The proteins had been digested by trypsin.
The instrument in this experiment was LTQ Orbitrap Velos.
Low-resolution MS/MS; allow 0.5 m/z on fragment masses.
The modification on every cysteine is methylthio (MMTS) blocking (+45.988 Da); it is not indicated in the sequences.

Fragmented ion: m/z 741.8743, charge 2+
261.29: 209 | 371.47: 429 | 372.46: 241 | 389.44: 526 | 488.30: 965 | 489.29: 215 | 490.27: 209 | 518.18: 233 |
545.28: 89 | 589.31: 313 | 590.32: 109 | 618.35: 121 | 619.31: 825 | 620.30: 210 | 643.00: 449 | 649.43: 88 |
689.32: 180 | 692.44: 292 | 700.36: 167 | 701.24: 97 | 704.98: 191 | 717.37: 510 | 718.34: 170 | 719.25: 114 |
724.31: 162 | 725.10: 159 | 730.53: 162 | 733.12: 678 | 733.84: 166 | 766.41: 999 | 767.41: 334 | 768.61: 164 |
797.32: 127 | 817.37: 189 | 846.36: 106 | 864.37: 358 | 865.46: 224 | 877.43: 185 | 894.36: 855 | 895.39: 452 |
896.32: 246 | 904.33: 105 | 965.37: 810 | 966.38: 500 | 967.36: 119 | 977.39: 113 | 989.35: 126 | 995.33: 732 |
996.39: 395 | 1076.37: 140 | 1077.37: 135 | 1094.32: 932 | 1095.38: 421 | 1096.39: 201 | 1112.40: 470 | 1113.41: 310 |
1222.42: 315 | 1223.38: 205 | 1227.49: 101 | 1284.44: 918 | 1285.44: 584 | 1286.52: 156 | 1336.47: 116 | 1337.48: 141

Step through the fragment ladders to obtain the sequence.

The precursor at m/z 741.8743 with charge 2+ has a neutral mass of 1481.734 Da.

The y ions, taken from the C-terminus, build up from water plus a proton (19.018):
y2 261.29: +242.27 = possibly E + L/I, or K/Q + N
y3 389.44: +128.15 = K/Q
y4 488.30: +98.86 = V
y5 619.31: +131.01 = M
y6 766.41: +147.10 = F
y7 894.36: +127.95 = K/Q
y8 965.37: +71.01 = A
y9 1112.40: +147.03 = F
y10 1227.49: +115.09 = D
y11 1284.44: +56.95 = G
From: last y ion; to: whole peptide (MH+); difference: 198.30 = possibly P + T, or V + V

The b ions, taken from the N-terminus, build up from a proton (1.007):
b ion 518.18: +517.17 = a gap of unknown composition
b ion 589.31: +71.13 = A
b ion 717.37: +128.06 = K/Q
b ion 864.37: +147.00 = F
b ion 995.33: +130.96 = M
b ion 1094.32: +98.99 = V
b ion 1222.42: +128.10 = K/Q
b ion 1336.47: +114.05 = N
Last b ion to MH+ minus water: 128.26 = K/Q

That gives [198.30]GDFA(K/Q)FMV(K/Q)N(K/Q); these steps do not settle the rest.

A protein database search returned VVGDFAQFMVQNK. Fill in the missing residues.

198.30: VV, 198.137 by calculation
The peptide's calculated mass is 1481.734 Da.

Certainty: 99%
Explained peaks:
261.29 y2
389.44 y3
488.30 y4
489.29 y4 M+1
518.18 b5
589.31 b6
590.32 b6 M+1
619.31 y5
620.30 y5 M+1
643.00 y11^2
689.32 a7
692.44 y12^2
700.36 b7-17
701.24 b7-17 M+1
717.37 b7
718.34 b7 M+1
733.12 p-18^2
766.41 y6
767.41 y6 M+1
846.36 b8-18
864.37 b8
865.46 b8 M+1
877.43 y7-17
894.36 y7
895.39 y7 M+1
965.37 y8
966.38 y8 M+1
977.39 b9-18
995.33 b9
996.39 b9 M+1
1076.37 b10-18
1094.32 b10
1095.38 b10 M+1
1112.40 y9
1113.41 y9 M+1
1222.42 b11
1223.38 b11 M+1
1227.49 y10
1284.44 y11
1285.44 y11 M+1
1336.47 b12